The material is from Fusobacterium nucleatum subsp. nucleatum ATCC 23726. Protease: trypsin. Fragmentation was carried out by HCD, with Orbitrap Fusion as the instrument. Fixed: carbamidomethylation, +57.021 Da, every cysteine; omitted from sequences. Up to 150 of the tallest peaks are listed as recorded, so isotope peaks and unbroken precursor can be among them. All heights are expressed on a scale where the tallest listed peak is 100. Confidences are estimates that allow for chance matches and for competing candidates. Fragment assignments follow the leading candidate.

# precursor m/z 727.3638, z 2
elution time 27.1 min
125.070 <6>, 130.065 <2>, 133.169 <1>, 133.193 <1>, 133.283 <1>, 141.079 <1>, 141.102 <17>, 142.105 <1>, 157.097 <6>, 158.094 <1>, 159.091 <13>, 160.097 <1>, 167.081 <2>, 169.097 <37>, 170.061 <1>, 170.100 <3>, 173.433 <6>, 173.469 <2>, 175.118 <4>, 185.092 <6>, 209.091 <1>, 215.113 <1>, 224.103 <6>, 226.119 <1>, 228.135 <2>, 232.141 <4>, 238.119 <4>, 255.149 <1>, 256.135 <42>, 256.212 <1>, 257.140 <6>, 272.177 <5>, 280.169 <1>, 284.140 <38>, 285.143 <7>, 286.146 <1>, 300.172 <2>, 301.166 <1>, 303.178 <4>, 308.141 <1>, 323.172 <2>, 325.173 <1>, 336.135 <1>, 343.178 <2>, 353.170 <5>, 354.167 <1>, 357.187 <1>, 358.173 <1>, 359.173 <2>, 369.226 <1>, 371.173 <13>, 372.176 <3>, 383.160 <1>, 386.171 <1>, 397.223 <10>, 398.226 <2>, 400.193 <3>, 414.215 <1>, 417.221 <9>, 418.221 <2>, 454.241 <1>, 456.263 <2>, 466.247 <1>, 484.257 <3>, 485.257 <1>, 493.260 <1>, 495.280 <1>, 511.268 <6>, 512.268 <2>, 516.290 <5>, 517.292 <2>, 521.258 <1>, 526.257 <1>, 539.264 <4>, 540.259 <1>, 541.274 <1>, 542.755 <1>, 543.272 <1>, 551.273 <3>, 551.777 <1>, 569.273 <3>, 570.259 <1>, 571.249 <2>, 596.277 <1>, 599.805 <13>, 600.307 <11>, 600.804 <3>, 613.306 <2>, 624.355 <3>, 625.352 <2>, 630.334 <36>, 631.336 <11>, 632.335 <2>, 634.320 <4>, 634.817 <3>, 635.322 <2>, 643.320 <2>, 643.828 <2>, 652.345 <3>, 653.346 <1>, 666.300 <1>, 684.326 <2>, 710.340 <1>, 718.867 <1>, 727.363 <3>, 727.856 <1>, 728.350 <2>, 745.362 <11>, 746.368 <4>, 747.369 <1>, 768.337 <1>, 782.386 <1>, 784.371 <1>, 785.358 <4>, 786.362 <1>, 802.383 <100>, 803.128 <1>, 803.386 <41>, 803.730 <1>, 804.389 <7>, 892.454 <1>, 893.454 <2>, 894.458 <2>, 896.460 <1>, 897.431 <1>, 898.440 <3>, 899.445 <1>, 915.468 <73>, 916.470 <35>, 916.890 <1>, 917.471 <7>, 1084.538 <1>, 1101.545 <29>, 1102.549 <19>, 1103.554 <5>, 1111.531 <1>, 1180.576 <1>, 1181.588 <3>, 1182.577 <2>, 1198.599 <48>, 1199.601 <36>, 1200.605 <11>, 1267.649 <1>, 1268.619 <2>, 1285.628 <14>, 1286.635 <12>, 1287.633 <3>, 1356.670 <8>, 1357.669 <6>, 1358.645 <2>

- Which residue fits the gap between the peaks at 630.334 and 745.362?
  gap=115.028; residue=aspartate (D); residue mass=115.027

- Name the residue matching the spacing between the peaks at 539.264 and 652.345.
  Observed 113.081, residue mass 113.084, matched to leucine or isoleucine (L/I).

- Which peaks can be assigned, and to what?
  y1 +R: 175.118
y2 +G: 232.141
y3 +A: 303.178
y4 +N: 417.221
y5 +V: 516.290
y6 +N: 630.334
y7 +D: 745.362
y8 +G: 802.383
y9 +L: 915.468
y10 +W: 1101.545
y10 2+: 551.273
y11 +P: 1198.599
y11 2+: 599.805
y12 +S: 1285.628
y12 2+: 643.320
y13 +A: 1356.670
b2 +PA: 169.097
b5 +SPW: 539.264
b6 +L: 652.345
y1-NH3: 158.094
y2-NH3: 215.113
y4-NH3: 400.193
y6-NH3: 613.306
y8-H2O: 784.371
y8-NH3: 785.358
y9-NH3: 898.440
y12-H2O 2+: 634.320
b3-H2O: 238.119
b5-H2O: 521.258
a2: 141.102
a3: 228.135
a5: 511.268
a6: 624.355
precursor 2+: 727.363
internal-SP-CO: 157.097
internal-SP-H2O: 167.081
internal-SP: 185.092
internal-WL-CO: 272.177
internal-PW: 284.140
internal-WL: 300.172
internal-SPW: 371.173
internal-GDNV: 386.171
internal-PWL: 397.223
internal-SPWL: 484.257
internal-PWLGD: 569.273
immonium W: 159.091
a2 13C: 142.105
b2 13C: 170.100
internal-PW 13C: 285.143
internal-PW 13C2: 286.146
internal-SPW 13C: 372.176
internal-PWL 13C: 398.226
y4 13C: 418.221
internal-SPWL 13C: 485.257
a5 13C: 512.268
y5 13C: 517.292
y10 2+ 13C: 551.777
y11 2+ 13C: 600.307
y11 2+ 13C2: 600.804
y6 13C: 631.336
y6 13C2: 632.335
y12-H2O 2+ 13C: 634.817
y12-H2O 2+ 13C2: 635.322
b6 13C: 653.346
y7 13C: 746.368
y7 13C2: 747.369
y8-NH3 13C: 786.362
y8 13C: 803.386
y8 13C2: 804.389
y9-NH3 13C: 899.445
y9 13C: 916.470
y9 13C2: 917.471
y10 13C: 1102.549
y10 13C2: 1103.554
y11 13C: 1199.601
y11 13C2: 1200.605
y12 13C: 1286.635
y12 13C2: 1287.633
y13 13C: 1357.669

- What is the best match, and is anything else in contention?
  PASPWLGDNVNAGR
Confidence: near certain

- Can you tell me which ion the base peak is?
  The annotation at m/z 802.383 is y8, which stands for the last 8 residues (GDNVNAGR), charge 1+.

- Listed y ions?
  y1, y2, y3, y4, y5, y6, y7, y8, y9, y10, y11, y12 and y13.

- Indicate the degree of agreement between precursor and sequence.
  m/z calculated: 727.3628. Resulting error: +1.4 ppm.

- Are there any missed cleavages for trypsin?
  None.